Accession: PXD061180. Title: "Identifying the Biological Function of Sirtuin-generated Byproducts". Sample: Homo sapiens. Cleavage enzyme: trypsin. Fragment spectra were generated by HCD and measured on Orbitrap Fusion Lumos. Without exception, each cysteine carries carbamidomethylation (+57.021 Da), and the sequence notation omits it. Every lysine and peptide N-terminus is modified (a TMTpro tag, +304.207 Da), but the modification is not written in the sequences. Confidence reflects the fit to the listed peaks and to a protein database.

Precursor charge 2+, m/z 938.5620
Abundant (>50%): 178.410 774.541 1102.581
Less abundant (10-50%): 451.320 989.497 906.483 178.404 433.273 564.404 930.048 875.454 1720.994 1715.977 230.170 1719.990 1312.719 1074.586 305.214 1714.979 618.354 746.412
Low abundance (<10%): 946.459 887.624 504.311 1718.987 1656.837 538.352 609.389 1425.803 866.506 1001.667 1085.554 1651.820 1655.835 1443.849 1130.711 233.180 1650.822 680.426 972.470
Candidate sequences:
1. QANQENLPILK | 0.99
Mods: only the fixed ones | Theoretical neutral mass: 1875.1075 Da | Error: +1.0 ppm | Bonds covered: 9 of 10 | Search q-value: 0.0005 | Source protein: Sodium/potassium-transporting ATPase subunit alpha-1 (ATP1A1, P05023) | Peptide ends: one end was not made by the enzyme | Order taken from the database: P8-I9
Fragment annotation:
305.214 intact tag
433.273 b1
451.320 y1
504.311 b2
564.404 y2
618.354 b3
746.412 b4
774.541 y4
875.454 b5
887.624 y5
930.048 parent-NH3²⁺
972.470 b6-NH3
989.497 b6
1001.667 y6
1074.586 a7
1085.554 b7-NH3
1102.581 b7
1130.711 y7
1312.719 b9
1425.803 b10
1443.849 y10